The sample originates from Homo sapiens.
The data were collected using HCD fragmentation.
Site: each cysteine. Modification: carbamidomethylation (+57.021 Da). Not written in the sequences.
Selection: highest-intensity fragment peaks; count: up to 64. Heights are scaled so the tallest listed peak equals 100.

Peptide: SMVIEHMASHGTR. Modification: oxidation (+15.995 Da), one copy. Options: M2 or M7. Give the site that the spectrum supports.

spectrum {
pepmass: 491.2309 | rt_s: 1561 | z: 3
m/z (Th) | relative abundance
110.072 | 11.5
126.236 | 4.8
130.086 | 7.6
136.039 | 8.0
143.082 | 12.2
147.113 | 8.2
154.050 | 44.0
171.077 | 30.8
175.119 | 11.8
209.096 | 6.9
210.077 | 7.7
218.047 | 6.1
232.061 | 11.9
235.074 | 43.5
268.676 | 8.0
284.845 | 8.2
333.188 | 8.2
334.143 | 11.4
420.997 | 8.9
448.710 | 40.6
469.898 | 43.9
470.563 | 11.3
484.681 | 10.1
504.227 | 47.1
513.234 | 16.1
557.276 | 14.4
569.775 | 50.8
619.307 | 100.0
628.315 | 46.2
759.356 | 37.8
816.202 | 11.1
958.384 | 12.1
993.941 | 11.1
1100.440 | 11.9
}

Position of the modification: M2. Written out: SM[Oxidation]VIEHMASHGTR. A modification at M2 accounts for b2 at 235.074, y10++ at 569.775 and y11++ at 619.307, whereas one at M7 does not.

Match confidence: near certain
Interpreted peaks: 175.119 y1 | 333.188 y3 | 557.276 y5 | 628.315 y6 | 759.356 y7 | 448.710 y8++ | 513.234 y9++ | 569.775 y10++ | 619.307 y11++ | 235.074 b2 | 334.143 b3 | 504.227 y9-H2O++ | 171.077 b2-CH4SO | 469.898 precursor-CH4SO+++ | 110.072 immonium H